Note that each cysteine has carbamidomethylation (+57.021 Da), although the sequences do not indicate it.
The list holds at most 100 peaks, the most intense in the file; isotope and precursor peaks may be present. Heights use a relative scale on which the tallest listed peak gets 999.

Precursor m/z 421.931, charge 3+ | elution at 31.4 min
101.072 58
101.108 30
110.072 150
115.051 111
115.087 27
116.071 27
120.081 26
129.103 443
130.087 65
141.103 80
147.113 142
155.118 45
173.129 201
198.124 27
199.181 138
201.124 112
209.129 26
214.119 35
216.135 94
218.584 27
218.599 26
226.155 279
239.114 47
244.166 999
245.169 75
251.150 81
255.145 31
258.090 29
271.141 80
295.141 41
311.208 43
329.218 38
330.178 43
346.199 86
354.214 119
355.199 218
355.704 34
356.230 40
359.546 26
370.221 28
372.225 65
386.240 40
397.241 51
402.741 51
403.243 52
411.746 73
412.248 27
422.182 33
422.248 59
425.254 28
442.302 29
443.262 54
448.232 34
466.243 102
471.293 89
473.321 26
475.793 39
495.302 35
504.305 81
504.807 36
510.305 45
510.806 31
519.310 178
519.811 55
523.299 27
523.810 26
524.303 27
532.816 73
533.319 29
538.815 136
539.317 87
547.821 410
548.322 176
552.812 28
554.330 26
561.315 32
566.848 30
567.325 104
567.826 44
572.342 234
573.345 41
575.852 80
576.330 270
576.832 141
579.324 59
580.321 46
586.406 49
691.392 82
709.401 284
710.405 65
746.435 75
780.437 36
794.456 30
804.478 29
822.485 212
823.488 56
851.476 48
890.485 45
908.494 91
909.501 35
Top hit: ILSKLHTVQPK
Confidence in the match: 99%
Elemental formula: C58H102N16O15
Matched intensity: 59%
Bond coverage: 10 of 10
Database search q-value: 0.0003
Residues whose order the peaks leave open: none
Labelled peaks: 147.11 is y1+ +K, 244.17 is y2+ +P, 372.23 is y3+ +Q, 471.29 is y4+ +V, 572.34 is y5+ +T, 709.40 is y6+ +H, 822.49 is y7+ +L, 411.75 is y7++, 475.79 is y8++ +K, 519.31 is y9++ +S, 575.85 is y10++ +L, 442.30 is b4+, 129.10 is y1-H2O+, 130.09 is y1-NH3+, 226.16 is y2-H2O+, 354.21 is y3-H2O+, 554.33 is y5-H2O+, 691.39 is y6-H2O+, 346.20 is y6-H2O++, 804.48 is y7-H2O+, 402.74 is y7-H2O++, 510.31 is y9-H2O++, 566.85 is y10-H2O++, 199.18 is a2+, 173.13 is LS-CO internal, 198.12 is SK-H2O internal, 201.12 is LS internal, 216.14 is SK internal, 239.11 is HT internal, 251.15 is LH internal, 311.21 is LSK-H2O internal, 329.22 is LSK internal, 466.24 is HTVQ internal, 101.07 is imm(Q), 101.11 is imm(K), 110.07 is imm(H), 245.17 is y2+ isotope, 403.24 is y7-H2O++ isotope, 412.25 is y7++ isotope, 510.81 is y9-H2O++ isotope, 519.81 is y9++ isotope, 573.35 is y5+ isotope, 710.41 is y6+ isotope, 823.49 is y7+ isotope

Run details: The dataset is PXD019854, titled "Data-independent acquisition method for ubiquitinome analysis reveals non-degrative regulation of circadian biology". Biological source: Homo sapiens. Sample details: strain: U2OS; material: cells; treatment: MG132 (proteasome inhibitor); dose: 10 µM; time: 4 h; medium: DMEM with 10% fetal bovine serum; extract: diGly (K-ε-GG) antibody enrichment; fraction: pool P2. The protease here was trypsin. Peptides were fragmented with HCD and the spectra were recorded on Q Exactive.